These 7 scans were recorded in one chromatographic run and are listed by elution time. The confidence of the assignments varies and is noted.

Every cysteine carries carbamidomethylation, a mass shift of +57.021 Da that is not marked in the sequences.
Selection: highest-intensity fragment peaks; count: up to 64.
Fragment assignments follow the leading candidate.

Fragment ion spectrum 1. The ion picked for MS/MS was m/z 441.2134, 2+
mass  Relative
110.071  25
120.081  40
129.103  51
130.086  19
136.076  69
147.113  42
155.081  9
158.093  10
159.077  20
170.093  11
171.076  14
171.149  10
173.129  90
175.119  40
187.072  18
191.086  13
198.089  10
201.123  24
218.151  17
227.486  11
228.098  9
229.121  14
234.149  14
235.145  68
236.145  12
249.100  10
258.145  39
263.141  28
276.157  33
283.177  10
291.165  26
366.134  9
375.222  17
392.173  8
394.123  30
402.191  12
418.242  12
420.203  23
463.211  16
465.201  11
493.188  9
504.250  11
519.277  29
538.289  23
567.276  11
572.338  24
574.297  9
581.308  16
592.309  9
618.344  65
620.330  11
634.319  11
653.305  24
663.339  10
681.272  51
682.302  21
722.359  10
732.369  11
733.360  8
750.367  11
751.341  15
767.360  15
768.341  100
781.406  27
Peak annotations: -
Proposed peptide: no confident match

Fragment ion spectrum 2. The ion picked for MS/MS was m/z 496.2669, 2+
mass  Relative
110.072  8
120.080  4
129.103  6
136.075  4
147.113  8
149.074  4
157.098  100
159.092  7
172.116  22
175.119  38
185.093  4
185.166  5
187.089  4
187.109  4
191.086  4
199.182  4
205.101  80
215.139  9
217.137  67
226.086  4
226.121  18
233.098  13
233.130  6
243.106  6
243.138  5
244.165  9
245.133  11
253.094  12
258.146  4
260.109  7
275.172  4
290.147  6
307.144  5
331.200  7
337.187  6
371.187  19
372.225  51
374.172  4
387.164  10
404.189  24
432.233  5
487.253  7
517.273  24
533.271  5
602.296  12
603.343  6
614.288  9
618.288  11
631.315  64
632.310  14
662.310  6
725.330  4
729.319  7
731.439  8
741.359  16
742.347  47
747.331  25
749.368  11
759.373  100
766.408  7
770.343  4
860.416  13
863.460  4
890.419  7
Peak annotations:
147.113	y1 +K
603.343	y6
766.408	y7 +Y
863.460	y8 +P
432.233	y8^2
226.121	b3 +GAP
129.103	y1-H2O
187.109	y2-NH3
487.253	prec-H2O^2
136.075	immonium Y
Proposed peptide: GAPYNALTGK (uncertain, 45%) or something else (uncertain, 55%)
Likely also present: MLEMDPQK (2+), giving b2 245.133, y2 275.172, y3 372.225, b3 374.172, y5 618.288, y6 747.331, y7 860.416

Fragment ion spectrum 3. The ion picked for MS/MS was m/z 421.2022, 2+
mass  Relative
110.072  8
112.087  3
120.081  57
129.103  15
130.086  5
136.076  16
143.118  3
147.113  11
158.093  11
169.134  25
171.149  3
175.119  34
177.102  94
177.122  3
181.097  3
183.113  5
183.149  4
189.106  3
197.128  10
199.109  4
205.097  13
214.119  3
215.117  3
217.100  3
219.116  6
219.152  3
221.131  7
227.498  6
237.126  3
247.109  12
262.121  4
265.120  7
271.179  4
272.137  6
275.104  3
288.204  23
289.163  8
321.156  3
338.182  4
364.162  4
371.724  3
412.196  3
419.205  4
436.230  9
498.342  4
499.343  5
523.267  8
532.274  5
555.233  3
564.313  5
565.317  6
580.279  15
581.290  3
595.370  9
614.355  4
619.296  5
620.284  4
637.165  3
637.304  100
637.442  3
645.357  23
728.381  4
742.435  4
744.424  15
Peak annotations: -
Proposed peptide: no reliable match

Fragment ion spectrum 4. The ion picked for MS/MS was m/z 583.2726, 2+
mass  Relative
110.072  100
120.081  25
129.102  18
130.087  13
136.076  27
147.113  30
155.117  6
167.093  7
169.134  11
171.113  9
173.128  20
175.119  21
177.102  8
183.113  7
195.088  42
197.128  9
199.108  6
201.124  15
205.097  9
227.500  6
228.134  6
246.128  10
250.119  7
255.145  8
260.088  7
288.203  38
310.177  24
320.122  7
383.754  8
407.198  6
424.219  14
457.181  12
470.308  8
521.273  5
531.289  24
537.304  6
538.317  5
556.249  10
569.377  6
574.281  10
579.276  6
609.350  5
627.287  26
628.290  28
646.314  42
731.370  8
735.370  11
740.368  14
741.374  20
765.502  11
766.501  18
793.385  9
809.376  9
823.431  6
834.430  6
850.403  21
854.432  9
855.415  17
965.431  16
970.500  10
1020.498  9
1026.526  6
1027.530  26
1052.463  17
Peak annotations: -
Proposed peptide: none found
A peptide near this m/z would explain some peaks: HGFDVALNYK (2+), giving y1 147.113, b2 195.088, y2 310.177, y3 424.219, b4 457.181, y4 537.304, b5 556.249, b6 627.287, b7 740.368, y9 1026.526

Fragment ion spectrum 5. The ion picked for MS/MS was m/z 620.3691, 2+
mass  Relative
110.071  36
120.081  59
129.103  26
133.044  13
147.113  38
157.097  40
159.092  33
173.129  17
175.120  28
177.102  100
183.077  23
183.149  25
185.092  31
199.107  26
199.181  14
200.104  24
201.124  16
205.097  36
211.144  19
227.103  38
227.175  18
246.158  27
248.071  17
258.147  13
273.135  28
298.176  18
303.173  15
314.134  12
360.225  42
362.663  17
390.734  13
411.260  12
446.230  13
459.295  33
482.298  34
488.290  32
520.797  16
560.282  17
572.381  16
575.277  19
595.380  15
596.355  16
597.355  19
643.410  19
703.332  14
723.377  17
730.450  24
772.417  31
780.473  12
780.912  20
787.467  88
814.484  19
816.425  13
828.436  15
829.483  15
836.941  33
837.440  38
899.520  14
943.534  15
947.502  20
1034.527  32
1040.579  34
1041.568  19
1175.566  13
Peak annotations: -
Proposed peptide: no reliable match

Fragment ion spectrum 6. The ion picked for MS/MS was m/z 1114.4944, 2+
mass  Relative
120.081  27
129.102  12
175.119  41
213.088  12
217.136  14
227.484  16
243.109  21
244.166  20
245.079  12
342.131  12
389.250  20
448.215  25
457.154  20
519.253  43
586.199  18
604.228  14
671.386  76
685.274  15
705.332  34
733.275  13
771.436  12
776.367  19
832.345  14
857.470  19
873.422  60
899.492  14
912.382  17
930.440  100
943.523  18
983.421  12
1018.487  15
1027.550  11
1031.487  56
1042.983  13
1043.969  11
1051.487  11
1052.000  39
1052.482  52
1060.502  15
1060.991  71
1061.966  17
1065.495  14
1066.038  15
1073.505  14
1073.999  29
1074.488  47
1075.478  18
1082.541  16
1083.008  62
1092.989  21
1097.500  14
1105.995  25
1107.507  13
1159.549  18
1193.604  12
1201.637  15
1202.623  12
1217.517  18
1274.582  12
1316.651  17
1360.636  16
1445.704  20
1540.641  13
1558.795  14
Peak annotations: -
Proposed peptide: none found

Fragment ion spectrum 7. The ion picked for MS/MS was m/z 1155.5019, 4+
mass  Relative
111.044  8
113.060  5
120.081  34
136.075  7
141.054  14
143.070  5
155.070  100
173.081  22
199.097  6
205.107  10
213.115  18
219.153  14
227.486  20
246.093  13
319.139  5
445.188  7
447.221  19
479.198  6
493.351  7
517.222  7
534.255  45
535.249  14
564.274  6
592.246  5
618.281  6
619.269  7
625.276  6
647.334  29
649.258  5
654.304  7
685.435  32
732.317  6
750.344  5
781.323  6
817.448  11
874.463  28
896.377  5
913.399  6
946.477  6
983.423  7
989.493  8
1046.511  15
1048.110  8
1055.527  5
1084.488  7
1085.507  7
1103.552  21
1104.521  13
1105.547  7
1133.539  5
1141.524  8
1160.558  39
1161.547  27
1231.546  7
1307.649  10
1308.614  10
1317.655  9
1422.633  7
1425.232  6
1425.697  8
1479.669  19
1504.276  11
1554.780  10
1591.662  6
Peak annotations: -
Proposed peptide: unknown

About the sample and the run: Sample source (organism): Bos taurus. Sample details: strain: Holstein; material: rumen epithelium. enzyme=trypsin. Fragmentation was carried out by HCD, with Q Exactive HF as the instrument.